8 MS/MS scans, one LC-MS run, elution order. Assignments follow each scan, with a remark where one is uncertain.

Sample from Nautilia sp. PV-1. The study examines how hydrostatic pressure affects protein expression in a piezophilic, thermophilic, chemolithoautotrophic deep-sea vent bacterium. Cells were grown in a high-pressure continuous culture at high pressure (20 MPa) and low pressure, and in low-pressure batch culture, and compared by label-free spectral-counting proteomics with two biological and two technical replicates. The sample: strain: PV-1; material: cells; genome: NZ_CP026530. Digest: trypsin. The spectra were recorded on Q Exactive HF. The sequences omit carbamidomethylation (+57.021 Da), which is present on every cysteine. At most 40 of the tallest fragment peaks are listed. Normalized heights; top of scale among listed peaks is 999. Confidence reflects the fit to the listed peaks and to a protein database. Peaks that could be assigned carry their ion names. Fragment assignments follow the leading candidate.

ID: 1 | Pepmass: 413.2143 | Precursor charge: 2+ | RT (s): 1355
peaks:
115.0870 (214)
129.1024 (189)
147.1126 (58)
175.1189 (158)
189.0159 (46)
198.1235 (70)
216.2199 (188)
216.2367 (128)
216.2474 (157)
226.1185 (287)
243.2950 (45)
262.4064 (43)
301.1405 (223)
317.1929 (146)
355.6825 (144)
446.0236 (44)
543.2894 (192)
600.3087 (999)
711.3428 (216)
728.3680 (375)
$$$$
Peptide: no peptide assigned

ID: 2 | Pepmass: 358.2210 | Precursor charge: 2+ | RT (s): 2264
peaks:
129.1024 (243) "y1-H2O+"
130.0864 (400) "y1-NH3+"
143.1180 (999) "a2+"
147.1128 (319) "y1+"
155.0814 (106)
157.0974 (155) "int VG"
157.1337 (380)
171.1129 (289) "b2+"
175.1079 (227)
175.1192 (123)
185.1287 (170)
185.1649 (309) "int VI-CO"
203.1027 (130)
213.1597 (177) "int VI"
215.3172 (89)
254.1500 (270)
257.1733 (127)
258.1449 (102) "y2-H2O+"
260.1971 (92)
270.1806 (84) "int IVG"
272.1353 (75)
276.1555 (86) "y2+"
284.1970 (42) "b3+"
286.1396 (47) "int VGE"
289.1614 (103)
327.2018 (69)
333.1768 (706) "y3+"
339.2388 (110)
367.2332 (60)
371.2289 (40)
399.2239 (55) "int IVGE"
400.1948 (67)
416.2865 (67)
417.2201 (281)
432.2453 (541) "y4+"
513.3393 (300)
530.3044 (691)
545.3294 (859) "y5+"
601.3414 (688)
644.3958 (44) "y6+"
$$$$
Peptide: AVIVGEK (confidence 0.95)

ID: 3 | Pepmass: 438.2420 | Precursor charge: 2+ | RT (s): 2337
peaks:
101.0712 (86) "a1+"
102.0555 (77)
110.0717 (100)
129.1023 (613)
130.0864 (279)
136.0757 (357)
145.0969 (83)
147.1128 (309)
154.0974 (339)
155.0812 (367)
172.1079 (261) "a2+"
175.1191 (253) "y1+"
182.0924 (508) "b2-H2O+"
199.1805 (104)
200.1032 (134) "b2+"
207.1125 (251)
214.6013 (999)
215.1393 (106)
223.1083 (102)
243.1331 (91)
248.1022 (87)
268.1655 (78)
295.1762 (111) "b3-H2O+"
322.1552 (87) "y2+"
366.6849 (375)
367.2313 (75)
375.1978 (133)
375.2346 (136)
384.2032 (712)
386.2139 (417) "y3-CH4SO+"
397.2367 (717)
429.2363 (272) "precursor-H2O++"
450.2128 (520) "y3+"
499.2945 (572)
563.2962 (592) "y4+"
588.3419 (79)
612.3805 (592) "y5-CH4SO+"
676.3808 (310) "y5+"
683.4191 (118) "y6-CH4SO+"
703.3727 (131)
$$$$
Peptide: QAIIQM[Oxidation]R (confidence 0.90)

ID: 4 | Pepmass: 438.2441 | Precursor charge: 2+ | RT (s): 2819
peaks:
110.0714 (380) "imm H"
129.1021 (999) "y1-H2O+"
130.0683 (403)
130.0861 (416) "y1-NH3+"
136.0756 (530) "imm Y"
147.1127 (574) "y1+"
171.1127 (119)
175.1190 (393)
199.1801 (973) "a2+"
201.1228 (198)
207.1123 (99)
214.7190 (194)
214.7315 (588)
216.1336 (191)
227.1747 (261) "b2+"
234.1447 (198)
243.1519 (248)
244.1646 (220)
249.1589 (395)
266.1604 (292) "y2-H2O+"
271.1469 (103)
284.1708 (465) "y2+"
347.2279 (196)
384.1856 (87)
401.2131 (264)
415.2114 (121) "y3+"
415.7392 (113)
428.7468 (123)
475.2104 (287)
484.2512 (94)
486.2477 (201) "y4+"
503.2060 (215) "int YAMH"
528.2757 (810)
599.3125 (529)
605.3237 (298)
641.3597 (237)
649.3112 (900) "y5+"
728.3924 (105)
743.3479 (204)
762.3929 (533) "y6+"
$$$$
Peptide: ILYAMHK (confidence 0.98)

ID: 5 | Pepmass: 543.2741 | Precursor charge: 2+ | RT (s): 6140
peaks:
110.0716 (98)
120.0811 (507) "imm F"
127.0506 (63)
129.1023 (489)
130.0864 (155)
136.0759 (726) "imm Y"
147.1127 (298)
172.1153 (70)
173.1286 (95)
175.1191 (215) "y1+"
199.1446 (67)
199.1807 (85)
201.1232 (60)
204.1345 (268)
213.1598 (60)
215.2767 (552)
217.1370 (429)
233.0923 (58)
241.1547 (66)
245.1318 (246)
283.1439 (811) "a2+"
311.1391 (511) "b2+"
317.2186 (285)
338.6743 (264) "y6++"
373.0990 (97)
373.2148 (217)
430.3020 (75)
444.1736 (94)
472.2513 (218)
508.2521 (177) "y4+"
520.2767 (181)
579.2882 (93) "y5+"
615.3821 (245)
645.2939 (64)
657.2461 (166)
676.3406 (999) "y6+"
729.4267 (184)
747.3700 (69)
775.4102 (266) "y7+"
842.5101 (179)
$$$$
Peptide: YFVPAGFER (confidence 0.90)

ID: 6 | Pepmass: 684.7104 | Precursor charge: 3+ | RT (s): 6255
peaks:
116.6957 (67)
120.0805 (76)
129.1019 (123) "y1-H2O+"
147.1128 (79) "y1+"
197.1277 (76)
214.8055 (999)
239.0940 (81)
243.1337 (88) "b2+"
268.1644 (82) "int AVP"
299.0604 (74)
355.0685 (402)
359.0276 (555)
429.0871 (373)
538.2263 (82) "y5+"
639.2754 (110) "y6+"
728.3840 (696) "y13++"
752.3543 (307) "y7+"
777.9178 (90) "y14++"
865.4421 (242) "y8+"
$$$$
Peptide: ELALAVPKDHIIITSSCGK (confidence 0.90)

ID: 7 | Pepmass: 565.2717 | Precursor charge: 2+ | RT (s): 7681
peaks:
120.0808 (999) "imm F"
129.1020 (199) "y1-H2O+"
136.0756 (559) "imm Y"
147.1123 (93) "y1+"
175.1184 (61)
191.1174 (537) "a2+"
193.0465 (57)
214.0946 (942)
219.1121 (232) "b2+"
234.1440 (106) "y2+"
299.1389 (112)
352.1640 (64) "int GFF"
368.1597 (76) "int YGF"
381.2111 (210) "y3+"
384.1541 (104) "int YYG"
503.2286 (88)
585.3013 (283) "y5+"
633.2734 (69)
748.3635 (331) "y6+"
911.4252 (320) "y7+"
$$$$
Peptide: AFYYGFFSK (confidence 0.98)

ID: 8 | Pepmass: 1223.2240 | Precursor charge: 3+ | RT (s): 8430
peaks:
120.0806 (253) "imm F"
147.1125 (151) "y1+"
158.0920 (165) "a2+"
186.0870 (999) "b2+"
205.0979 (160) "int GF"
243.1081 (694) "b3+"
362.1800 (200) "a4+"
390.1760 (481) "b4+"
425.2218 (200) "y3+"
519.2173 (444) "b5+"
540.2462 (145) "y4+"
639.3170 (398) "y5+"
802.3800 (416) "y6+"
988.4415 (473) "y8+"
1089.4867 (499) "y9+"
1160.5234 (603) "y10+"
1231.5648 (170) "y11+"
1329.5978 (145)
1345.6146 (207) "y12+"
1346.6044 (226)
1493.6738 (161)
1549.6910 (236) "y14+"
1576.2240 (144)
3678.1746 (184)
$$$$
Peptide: NAGFEPGIVAM[Oxidation]KVEEADENTGFNAATGEYVDMFK (confidence 0.90)